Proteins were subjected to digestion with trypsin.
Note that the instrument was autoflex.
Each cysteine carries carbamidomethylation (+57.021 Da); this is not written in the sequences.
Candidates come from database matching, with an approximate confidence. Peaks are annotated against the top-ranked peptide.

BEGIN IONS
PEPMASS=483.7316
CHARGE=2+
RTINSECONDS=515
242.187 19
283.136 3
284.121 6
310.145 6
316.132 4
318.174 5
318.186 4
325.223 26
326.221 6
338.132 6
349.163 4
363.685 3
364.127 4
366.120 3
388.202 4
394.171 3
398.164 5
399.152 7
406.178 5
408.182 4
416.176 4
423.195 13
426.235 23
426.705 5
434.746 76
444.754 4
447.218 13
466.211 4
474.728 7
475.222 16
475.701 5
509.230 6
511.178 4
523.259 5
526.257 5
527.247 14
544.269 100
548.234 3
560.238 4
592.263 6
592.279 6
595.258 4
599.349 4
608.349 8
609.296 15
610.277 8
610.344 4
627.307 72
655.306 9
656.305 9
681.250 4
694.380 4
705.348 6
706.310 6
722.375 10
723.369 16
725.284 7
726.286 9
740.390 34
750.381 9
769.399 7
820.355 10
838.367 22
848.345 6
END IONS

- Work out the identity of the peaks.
  y5 544.269, parent-H3PO4++ 434.746, y6-H3PO4 627.307, y7-H3PO4 740.390, b3-H3PO4 325.223, y7 838.367, b2 242.187, parent-NH3++ 475.222, y5-NH3 527.247, b3 423.195, y4 447.218, b7 820.355, b7-H3PO4 722.375, y6 725.284, parent-H2O++ 474.728, internal-PEG 284.121, b6 706.310, internal-PEGN 398.164, y5-H2O 526.257, y3 318.174, b3-NH3 406.178

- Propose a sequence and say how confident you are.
  KLT(+79.97)PEGNK - 0.99

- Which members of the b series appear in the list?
  b2, b3, b6 and b7.

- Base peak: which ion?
  Peak m/z 544.269 -> y5: the last 5 residues (PEGNK), charge 1+.